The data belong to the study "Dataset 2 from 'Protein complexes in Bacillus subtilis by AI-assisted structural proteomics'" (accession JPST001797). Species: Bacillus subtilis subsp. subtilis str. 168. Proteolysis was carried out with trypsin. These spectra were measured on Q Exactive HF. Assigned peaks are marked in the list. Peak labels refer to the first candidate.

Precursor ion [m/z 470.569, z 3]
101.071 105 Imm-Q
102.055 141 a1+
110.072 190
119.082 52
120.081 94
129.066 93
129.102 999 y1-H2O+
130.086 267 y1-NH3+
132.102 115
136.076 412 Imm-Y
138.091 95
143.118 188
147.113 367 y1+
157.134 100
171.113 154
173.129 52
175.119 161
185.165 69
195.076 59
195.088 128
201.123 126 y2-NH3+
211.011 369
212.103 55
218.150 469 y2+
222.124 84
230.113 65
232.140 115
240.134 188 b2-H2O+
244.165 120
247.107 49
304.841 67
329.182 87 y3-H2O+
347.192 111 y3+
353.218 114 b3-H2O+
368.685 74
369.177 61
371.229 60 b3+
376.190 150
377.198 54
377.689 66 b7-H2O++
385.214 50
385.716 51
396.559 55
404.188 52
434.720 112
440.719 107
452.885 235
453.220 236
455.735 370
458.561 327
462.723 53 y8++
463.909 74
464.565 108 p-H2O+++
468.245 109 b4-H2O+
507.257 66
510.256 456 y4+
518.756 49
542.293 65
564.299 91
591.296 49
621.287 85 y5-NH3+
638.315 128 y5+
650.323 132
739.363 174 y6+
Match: EKLDGQTQYEAK 99%
Elemental formula: C60H96N16O23; Theoretical neutral mass: 1408.6834 Da; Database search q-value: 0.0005; Species: Bacillus subtilis; Neutral mass: 1408.685 Da